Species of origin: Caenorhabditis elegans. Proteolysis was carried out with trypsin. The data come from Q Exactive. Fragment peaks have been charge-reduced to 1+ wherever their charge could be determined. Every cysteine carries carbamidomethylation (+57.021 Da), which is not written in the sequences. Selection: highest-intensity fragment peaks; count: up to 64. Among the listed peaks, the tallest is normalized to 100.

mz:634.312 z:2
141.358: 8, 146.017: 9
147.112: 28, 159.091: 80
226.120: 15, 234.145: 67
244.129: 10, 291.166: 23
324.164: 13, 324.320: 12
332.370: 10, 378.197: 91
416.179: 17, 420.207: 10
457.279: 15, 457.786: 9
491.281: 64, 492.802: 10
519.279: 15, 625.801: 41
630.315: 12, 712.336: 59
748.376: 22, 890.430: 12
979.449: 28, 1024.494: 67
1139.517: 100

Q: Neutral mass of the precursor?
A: 1266.609 Da, from (m/z − 1.00728) × 2.

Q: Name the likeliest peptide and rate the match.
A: KDGDDFVISGSK
P(correct): 0.99
Lower-ranked matches: none

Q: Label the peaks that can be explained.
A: y1 (147.112), b2-H2O (226.120), y2 (234.145), b2 (244.129), y3 (291.166), y4 (378.197), b4 (416.179), y5 (491.281), prec-NH3(2+) (625.801), b8 (890.430), y10 (1024.494), y11 (1139.517)

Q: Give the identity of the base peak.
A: You are looking at y11 at m/z 1139.517, which corresponds to the last 11 residues (DGDDFVISGSK), charge 1+.

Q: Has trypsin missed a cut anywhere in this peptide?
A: Missed cleavage count: 1; located after K1.

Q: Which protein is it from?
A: Short/branched chain specific acyl-CoA dehydrogenase, mitochondrial (acdh-3, O44549), residues 177 to 188.